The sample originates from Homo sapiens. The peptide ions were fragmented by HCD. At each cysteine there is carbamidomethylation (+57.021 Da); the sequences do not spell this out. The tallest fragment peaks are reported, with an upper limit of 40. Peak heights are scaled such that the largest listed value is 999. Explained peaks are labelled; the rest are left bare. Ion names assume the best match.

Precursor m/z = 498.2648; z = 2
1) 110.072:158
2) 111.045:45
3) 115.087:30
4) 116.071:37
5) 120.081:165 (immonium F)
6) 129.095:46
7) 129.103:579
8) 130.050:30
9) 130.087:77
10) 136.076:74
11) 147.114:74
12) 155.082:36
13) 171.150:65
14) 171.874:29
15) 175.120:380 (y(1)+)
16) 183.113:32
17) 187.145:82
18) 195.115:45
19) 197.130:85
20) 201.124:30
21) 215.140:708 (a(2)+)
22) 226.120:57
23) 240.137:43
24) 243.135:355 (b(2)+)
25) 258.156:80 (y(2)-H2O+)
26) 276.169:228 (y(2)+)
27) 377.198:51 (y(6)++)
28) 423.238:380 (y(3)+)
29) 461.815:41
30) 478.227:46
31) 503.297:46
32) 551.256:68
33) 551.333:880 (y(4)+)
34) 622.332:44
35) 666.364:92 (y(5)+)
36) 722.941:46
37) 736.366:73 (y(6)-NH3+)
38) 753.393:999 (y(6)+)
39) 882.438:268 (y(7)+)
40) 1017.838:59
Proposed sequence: IESDKFTR
Assignment confidence: secure, 99%
Chemical formula: C43H70N12O15
Error: +6.7 ppm
Explained intensity: 70%
Bond coverage: 7 of 7
Order taken from the database: none